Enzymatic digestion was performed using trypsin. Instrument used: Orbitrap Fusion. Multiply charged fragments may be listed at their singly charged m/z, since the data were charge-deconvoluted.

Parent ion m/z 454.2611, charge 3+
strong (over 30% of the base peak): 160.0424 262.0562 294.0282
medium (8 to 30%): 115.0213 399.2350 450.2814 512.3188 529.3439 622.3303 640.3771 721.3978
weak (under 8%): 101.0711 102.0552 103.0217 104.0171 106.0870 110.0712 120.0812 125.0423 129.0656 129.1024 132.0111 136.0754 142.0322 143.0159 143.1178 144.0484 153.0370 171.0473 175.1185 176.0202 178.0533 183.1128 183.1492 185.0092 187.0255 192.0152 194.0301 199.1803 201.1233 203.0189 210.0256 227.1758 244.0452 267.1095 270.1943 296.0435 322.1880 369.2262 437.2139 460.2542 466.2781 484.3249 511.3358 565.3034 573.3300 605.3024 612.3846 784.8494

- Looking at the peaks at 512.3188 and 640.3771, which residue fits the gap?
  The gap amounts to 128.0583; the matching residue is glutamine (Q) at residue mass 128.0586.

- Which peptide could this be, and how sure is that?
  RIELQVGDKFR
ID confidence: 99%

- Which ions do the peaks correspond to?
  Q immonium 101.07
E immonium 102.06
F immonium 120.08
y1 175.12
b2 270.19
y2 322.19
b3 399.24
y3 450.28
a4 484.32
b4 512.32
y4 565.30
y5-NH3 605.30
a5 612.38
y5 622.33
b5 640.38
y6 721.40

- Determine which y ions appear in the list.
  y1, y2, y3, y4, y5 and y6.

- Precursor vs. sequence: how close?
  Against the calculated m/z of 454.2614, the error is -0.6 ppm.

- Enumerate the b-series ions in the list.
  b2, b3, b4 and b5.

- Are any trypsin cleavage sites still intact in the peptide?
  The missed-cleavage count is 2, with no cut after R1 and K9.